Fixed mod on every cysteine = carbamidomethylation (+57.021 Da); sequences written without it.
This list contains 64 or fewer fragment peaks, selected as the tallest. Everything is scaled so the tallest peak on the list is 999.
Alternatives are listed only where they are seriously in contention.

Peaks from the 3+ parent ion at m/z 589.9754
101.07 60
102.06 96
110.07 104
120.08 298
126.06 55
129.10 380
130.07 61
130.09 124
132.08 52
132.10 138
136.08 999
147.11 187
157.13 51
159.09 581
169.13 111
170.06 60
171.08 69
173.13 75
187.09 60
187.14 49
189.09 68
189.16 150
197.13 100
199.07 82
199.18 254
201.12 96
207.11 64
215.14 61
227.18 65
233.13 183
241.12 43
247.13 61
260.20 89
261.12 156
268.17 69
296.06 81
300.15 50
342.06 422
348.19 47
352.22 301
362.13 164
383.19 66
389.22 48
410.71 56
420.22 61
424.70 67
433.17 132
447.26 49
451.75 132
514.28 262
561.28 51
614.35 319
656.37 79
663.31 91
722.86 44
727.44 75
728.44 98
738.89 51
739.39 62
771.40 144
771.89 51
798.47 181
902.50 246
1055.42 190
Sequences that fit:
#1 QKYPYWPYKPVADL, probability 90%
PTMs: none
Formula: C88H122N18O21
Mass error: +0.7 ppm
Backbone bonds with an ion: 5 of 13
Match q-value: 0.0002
Species: Danio rerio
Neutral mass: 1766.904 Da
Peaks accounted for: 101.07 = a1 | 120.08 = b2-H2O++ | 132.10 = y1 | 136.08 = imm(Y) | 159.09 = imm(W) | 247.13 = y2 | 268.17 = internal PVA | 300.15 = y3-H2O | 383.19 = internal PVAD | 389.22 = internal KYP | 420.22 = b3 | 424.70 = b6-H2O++ | 451.75 = y8++ | 514.28 = y5 | 656.37 = internal PYKPVA | 663.31 = b5-NH3 | 902.50 = y8

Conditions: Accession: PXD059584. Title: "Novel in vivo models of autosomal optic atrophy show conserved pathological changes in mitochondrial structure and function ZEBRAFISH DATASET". Biological source: Danio rerio. Sample details: material: larval heads. Protein cleavage by trypsin. MS instrument: Q Exactive. Note that fragments of known charge are reported as if singly charged.